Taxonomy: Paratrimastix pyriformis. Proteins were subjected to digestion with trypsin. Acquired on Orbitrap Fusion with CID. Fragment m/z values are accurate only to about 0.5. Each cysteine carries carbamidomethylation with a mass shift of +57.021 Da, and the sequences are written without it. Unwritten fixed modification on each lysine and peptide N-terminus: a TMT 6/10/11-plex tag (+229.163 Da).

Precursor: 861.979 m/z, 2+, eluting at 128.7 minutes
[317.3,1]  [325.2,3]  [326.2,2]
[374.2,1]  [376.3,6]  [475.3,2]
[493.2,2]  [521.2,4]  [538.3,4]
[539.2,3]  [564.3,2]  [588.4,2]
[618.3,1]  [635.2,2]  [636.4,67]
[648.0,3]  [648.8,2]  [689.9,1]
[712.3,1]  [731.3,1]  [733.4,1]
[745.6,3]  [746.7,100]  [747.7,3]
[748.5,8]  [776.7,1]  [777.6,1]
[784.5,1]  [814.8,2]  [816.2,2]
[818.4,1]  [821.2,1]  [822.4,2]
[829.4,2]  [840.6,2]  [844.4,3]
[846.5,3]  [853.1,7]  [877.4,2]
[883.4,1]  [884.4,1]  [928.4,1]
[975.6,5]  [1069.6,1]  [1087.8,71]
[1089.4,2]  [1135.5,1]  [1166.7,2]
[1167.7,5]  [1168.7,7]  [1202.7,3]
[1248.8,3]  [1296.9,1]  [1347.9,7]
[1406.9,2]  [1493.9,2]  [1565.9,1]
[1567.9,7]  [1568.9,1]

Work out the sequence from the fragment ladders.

Precursor m/z 861.979, charge 2+, neutral mass 1721.943 Da.

For the y series, read from the C-terminus and start from water plus a proton (19.018):
y1 376.3: +357.3 = K(+229.16)
y2 475.3: +99.0 = V
y3 588.4: +113.1 = L/I
y4 748.5: +160.1 = C(+57.02)
y 1087.8: +339.3 = an unassigned stretch
y 1202.7: +114.9 = D
y 1406.9: +204.2 = possibly F + G, or G + M(+15.99) (order not shown)
Step from the last y ion to MH+: 316.1 = S with the terminal +229.16

The b series goes from the N-terminus, and its starting value is a proton (1.007):
b 521.2: +520.2 = possibly C(+57.02) + M, or Q + Y, after taking off the terminal +229.16 (order not shown)
b 636.4: +115.2 = D
b 733.4: +97.0 = P
b 846.5: +113.1 = L/I
b 975.6: +129.1 = E
b 1248.8: +273.2 = possibly C(+57.02) + L/I, or S + W (order not shown)
Interval from the last b ion to the full peptide (MH+ less H2O): 456.1 = possibly K(+229.16) + V (order not shown)

Together the steps give S{204.2}DPLECLVK, with each open stretch written as its mass. I and L are not distinguished.

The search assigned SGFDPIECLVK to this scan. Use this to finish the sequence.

GF accounts for the 204.2 gap (calc. 204.090).
Calculated mass 1721.943 Da; observed 1721.943 Da.

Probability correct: 99%
Fragment annotation: 376.3 = y1, 475.3 = y2, 493.2 = a3, 521.2 = b3, 588.4 = y3, 636.4 = b4, 733.4 = b5, 748.5 = y4, 829.4 = b6-17, 846.5 = b6, 853.1 = prec-18^2, 975.6 = b7, 1087.8 = y7, 1202.7 = y8, 1248.8 = b9, 1406.9 = y10